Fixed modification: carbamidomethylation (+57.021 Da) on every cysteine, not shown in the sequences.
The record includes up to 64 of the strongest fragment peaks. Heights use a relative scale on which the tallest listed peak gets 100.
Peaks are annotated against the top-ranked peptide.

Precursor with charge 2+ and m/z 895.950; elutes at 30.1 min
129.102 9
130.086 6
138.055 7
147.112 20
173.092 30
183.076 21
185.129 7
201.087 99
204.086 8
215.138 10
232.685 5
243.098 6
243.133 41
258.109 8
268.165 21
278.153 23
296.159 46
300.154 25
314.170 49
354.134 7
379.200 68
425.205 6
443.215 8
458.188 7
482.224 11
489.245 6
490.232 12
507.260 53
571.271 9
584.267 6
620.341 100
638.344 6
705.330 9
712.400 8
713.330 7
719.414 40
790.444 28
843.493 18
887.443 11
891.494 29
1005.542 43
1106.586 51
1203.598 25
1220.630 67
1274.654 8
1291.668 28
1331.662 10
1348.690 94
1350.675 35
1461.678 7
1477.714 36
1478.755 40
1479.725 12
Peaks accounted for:
ion	m/z
y1 +K	147.112
y2 +M	278.153
y3 +T	379.200
y4 +Q	507.260
y5 +L	620.341
y6 +V	719.414
y7 +A	790.444
y8 +T	891.494
y9 +N	1005.542
y10 +T	1106.586
y11 +N	1220.630
y12 +A	1291.668
y13 +G	1348.690
y14 +E	1477.714
b2 +EA	201.087
b3 +L	314.170
b4 +E	443.215
b6 +GA	571.271
y1-H2O	129.102
y1-NH3	130.086
y4-H2O	489.245
y4-NH3	490.232
y11-NH3	1203.598
y12-NH3	1274.654
y13-NH3	1331.662
b2-H2O	183.076
b3-H2O	296.159
b4-H2O	425.205
b5-H2O	482.224
a2	173.092
p-NH3 2+	887.443
int(AL)	185.129
int(LE-CO)	215.138
int(LE)	243.133
int(EGA)	258.109
int(LEG)	300.154
Best match: EALEGANTNTAVLQTMK
Match confidence: 0.99
Chemical formula: C74H127N21O28S; Calculated mass: 1789.8880 Da; Intensity explained: 84%; Source protein: Charged multivesicular body protein 4b (NEZAVI_LOCUS3930, A0A9P0H4B1); Species: Nezara viridula; Neutral mass: 1789.885 Da; Residues the ladder does not order: E1-A2

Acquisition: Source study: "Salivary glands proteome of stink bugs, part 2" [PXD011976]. The sample is from Nezara viridula. Sample conditions: material: salivary glands; sex and stage: mature female; extract: soluble protein extract, trypsin digest. The digesting enzyme was trypsin. The measurements were made on Q Exactive Plus.